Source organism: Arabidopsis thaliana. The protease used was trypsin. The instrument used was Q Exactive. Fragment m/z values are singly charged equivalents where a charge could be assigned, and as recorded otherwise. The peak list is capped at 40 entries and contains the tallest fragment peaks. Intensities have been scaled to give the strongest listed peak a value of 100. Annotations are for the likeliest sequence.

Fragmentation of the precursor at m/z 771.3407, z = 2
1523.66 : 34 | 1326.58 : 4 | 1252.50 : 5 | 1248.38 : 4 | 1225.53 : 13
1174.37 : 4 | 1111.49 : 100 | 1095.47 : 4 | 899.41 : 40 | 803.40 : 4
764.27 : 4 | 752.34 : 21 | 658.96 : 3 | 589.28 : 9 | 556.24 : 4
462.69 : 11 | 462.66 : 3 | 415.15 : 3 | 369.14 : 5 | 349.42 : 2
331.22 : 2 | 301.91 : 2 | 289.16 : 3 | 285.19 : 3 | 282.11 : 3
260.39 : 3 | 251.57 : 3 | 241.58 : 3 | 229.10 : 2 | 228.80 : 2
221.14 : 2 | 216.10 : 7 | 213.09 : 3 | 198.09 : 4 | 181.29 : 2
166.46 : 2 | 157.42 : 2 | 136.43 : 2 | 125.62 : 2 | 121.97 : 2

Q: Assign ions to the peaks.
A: y2 +NR at 289.16, y4 +NW at 589.28, y5 +Y at 752.34, y6 +F at 899.41, y8 +PD at 1111.49, y9 +N at 1225.53, y10 +T at 1326.58, b2 +QS at 216.10, b2-H2O at 198.09, internal-PD at 213.09

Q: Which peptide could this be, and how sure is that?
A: QSTNPDFYNWNR [0.99]

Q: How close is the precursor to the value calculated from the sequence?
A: The m/z should be 771.3420 in theory, so the error is -1.7 ppm.

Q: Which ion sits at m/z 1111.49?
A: m/z 1111.49: y8, the last 8 residues (PDFYNWNR), charge 1+.